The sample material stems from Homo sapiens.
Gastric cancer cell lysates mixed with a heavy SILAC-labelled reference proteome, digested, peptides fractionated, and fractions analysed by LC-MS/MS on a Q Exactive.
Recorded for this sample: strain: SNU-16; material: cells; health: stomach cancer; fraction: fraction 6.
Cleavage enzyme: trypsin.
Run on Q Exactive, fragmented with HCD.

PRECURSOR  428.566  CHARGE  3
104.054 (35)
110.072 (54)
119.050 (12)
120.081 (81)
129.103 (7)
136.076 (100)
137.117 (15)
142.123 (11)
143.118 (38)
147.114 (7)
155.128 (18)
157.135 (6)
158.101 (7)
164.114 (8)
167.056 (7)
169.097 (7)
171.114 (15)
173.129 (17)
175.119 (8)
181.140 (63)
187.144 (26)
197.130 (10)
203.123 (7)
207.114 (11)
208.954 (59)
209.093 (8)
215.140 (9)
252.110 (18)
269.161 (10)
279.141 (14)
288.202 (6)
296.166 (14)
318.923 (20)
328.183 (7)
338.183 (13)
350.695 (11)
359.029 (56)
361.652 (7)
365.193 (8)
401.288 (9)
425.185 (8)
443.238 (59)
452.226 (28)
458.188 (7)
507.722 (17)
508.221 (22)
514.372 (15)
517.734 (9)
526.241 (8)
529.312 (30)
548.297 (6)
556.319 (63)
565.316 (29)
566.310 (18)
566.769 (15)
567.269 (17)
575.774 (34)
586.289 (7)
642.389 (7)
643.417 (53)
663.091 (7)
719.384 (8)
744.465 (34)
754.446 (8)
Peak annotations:
- 181.14: y1
- 296.17: y2
- 443.24: y3
- 556.32: y4
- 719.38: y5
- 338.18: b3
- 452.23: b4
- 565.32: b5
- 164.11: y1-NH3
- 279.14: y2-NH3
- 173.13: a2
- 252.11: int(HN)
- 365.19: int(HNL)
- 110.07: immonium H
- 120.08: immonium F
- 136.08: immonium Y
Putative peptide: TVHNLYLFDR(+6.02) (confidence 0.99)
Calculated mass: 1282.6765 Da
Backbone bonds with an ion: 7 of 9